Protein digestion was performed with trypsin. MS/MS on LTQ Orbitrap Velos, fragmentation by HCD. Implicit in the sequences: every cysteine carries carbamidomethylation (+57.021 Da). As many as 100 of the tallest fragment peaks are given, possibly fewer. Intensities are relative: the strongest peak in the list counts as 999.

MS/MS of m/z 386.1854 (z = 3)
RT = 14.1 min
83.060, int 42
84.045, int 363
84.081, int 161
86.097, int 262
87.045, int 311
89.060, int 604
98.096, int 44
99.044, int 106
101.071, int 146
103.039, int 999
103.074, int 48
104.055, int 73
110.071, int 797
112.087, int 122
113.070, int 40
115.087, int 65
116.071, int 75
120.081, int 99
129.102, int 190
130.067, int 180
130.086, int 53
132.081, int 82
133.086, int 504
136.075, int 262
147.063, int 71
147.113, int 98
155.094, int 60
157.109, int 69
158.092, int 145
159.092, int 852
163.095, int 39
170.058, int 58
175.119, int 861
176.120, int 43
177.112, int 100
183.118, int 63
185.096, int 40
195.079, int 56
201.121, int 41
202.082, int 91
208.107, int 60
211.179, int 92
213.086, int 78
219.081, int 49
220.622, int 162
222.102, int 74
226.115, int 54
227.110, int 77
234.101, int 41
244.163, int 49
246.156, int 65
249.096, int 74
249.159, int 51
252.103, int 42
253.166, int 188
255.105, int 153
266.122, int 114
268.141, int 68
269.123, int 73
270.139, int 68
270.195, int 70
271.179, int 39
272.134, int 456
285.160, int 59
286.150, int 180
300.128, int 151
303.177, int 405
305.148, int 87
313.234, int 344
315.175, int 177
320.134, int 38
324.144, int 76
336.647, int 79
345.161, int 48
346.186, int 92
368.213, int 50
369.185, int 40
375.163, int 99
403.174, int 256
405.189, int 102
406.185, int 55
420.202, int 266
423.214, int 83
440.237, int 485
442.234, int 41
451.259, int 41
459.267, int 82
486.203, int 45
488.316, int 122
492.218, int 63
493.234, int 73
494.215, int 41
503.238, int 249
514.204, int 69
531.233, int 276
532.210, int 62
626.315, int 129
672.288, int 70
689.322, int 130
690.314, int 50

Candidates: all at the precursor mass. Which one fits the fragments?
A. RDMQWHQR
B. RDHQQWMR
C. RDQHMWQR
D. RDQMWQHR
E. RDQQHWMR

Candidate A, RDMQWHQR. Matched b and y ions per candidate: 9 for A, 2 for B, 3 for C, 7 for D and 2 for E.

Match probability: 99%
Matched peaks:
* 175.119 = y(1) +R
* 303.177 = y(2) +Q
* 440.237 = y(3) +H
* 220.622 = y(3)²⁺
* 626.315 = y(4) +W
* 272.134 = b(2) +RD
* 403.174 = b(3) +M
* 531.233 = b(4) +Q
* 266.122 = b(4)²⁺
* 157.109 = y(1)-H2O
* 158.092 = y(1)-NH3
* 286.150 = y(2)-NH3
* 423.214 = y(3)-NH3
* 305.148 = y(4)-NH3²⁺
* 255.105 = b(2)-NH3
* 514.204 = b(4)-NH3
* 503.238 = a(4)
* 84.045 = Imm-Q-NH3
* 101.071 = Imm-Q
* 110.071 = Imm-H
* 112.087 = Imm-R-NH3
* 159.092 = Imm-W